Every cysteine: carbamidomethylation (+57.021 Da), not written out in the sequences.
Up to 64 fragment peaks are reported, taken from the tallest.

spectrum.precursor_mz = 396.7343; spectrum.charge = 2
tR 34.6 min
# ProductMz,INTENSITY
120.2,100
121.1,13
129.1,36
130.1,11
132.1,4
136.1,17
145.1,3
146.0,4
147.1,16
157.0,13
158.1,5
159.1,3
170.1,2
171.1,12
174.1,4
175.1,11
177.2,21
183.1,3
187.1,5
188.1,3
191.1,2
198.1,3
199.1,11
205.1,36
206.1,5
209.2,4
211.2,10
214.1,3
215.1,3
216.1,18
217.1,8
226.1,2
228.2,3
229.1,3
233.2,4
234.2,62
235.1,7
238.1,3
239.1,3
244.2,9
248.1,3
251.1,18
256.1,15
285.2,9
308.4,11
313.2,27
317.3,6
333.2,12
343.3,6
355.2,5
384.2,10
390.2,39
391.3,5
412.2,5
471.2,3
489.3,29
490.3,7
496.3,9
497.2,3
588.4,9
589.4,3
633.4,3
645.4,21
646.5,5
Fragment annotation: 234.2 (y2); 390.2 (y4); 129.1 (y1-H2O); 205.1 (b2); 489.3 (y5); 177.2 (a2); 645.4 (y7); 216.1 (y2-H2O); 147.1 (y1); 333.2 (y3); 588.4 (y6); 490.3 (y5 isotope); 391.3 (y4 isotope); 187.1 (b2-H2O); 471.2 (y5-H2O); 589.4 (y6 isotope)
Top hit: FGVVGVSK (99%)
Molecular formula: C37H61N9O10 | Monoisotopic mass: 791.4541 Da | Taxon: Mycolicibacterium smegmatis | Observed mass: 791.454 Da | Residues the ladder does not order: none

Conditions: The sample comes from Mycolicibacterium smegmatis. Experimental condition: material: whole cells; medium: Middlebrook 7H9; time: mid-exponential phase (OD600 0.8); genotype: nagA deletion mutant. Digestion was done with trypsin. Measured on Orbitrap Fusion. Fragment m/z values are accurate only to about 0.5.